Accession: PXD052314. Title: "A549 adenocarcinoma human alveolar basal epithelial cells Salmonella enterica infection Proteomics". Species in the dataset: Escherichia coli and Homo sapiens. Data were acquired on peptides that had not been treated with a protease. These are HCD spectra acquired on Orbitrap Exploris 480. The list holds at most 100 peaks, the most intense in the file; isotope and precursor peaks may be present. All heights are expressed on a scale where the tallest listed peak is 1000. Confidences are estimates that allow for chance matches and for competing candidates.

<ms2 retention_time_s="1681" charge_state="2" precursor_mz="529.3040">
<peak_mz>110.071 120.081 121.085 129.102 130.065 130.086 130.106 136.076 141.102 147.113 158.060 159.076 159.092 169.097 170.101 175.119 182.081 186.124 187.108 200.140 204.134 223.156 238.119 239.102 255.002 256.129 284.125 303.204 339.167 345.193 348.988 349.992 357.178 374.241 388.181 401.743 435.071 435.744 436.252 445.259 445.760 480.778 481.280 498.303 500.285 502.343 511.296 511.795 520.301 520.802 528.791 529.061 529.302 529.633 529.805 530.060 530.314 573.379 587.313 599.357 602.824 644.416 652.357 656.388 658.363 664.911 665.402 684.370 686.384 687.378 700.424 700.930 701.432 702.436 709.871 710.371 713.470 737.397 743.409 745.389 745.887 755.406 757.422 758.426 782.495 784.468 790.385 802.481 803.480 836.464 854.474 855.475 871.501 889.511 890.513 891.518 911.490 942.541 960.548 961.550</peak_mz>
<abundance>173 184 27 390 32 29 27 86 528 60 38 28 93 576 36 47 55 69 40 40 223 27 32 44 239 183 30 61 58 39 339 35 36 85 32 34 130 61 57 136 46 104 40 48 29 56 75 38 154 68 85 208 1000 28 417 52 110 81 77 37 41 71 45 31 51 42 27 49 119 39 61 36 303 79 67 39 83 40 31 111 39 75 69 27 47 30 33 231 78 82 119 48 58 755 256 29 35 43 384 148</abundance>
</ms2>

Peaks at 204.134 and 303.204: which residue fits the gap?
Observed 99.070, residue mass 99.068, matched to valine (V).

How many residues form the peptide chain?
It has 12 residues.

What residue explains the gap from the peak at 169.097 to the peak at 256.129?
The gap is 87.032, which matches serine (S), residue mass 87.032.

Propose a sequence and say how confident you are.
PASTGAAKAVGK
Estimated confidence: 99%
Also possible: none close

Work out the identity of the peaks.
- 129.102: y1-H2O
- 130.086: y1-NH3
- 130.106: y1-H2O iso1
- 141.102: a2
- 147.113: y1
- 159.076: int(AS)
- 169.097: b2
- 170.101: b2 iso1
- 186.124: y2-H2O
- 187.108: y2-NH3
- 200.140: int(AK)
- 204.134: y2
- 238.119: b3-H2O
- 256.129: b3
- 303.204: y3
- 339.167: b4-H2O
- 357.178: b4
- 374.241: y4
- 401.743: y9^2+
- 436.252: y10-H2O^2+
- 445.259: y10^2+
- 445.760: y10^2+ iso1
- 480.778: y11^2+
- 481.280: y11^2+ iso1
- 520.301: precursor-H2O^2+
- 520.802: precursor-H2O^2+ iso1
- 529.302: precursor^2+
- 529.805: precursor^2+ iso1
- 644.416: y7
- 684.370: b8
- 701.432: y8
- 702.436: y8 iso1
- 737.397: b9-H2O
- 755.406: b9
- 784.468: y9-H2O
- 802.481: y9
- 803.480: y9 iso1
- 836.464: b10-H2O
- 854.474: b10
- 855.475: b10 iso1
- 871.501: y10-H2O
- 889.511: y10
- 890.513: y10 iso1
- 891.518: y10 iso2
- 911.490: b11
- 942.541: y11-H2O
- 960.548: y11
- 961.550: y11 iso1

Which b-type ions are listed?
b2, b3, b4, b8, b9, b10 and b11.

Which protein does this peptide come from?
Glyceraldehyde-3-phosphate dehydrogenase (GAPDH, P04406, Homo sapiens), residues 208 to 219.

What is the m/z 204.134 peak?
The annotation at m/z 204.134 is y2, which stands for the last 2 residues (GK), charge 1+.

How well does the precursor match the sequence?
m/z calculated: 529.3037. Resulting error: +0.7 ppm.